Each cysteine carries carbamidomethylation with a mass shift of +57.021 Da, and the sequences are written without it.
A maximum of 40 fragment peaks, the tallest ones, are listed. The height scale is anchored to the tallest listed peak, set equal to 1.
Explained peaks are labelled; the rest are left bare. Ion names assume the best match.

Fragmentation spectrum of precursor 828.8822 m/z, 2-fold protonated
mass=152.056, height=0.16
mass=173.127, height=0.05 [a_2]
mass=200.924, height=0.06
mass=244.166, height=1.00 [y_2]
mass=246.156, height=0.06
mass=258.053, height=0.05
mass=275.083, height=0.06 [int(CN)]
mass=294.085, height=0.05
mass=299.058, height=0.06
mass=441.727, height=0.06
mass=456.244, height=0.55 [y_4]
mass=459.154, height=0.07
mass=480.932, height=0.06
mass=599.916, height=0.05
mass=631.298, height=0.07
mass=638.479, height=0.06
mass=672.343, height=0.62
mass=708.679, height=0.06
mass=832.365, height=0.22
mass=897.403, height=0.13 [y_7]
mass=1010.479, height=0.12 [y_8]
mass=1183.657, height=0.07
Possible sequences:
1. VTCNTAIYYDPDPK (0.90)
PTMs: only the fixed ones; Backbone bonds with an ion: 4 of 13; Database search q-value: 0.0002; Protein match: DNA-directed RNA polymerase II subunit RPB1 (ama-1, P16356); Position in protein: 1163-1176; Species: Caenorhabditis elegans; Observed mass: 1655.750 Da

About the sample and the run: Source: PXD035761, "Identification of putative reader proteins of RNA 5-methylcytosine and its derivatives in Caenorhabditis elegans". The sample analysed here came from Caenorhabditis elegans. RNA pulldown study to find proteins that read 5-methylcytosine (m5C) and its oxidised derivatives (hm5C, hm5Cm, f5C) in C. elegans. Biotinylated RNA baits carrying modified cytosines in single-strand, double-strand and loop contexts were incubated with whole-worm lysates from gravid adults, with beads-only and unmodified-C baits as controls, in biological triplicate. The sample: material: whole worm lysate, RNA bait pulldown; time: gravid adult; medium: NGM plates with E. coli HB101. Protease: trypsin. The instrument was Q Exactive. The software merged each recognised isotope cluster into one peak at charge 1.